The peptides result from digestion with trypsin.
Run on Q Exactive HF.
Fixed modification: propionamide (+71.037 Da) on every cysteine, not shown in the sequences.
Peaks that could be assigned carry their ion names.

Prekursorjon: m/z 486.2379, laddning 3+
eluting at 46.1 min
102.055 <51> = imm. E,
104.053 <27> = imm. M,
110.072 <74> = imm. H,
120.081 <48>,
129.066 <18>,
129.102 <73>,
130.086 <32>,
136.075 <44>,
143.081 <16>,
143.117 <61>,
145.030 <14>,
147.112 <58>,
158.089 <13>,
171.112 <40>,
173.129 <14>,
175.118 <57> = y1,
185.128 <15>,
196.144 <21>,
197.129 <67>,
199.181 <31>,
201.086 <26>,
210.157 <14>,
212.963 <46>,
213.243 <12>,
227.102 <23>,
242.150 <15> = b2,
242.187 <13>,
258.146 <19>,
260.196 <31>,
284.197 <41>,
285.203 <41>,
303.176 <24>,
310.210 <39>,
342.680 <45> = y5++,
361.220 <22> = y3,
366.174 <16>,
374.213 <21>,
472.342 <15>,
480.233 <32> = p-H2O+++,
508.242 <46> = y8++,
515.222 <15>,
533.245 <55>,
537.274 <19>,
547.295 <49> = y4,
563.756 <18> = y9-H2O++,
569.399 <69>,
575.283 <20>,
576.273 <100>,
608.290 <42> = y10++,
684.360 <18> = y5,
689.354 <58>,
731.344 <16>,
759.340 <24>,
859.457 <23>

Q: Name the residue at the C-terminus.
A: Arginine, i.e. R.

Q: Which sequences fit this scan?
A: {"QLAEMEAHWVSR": "99%"}

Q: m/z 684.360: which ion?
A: The ion y5 gives the peak at m/z 684.360; it corresponds to the last 5 residues (HWVSR), charge 1+.

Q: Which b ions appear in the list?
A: b2.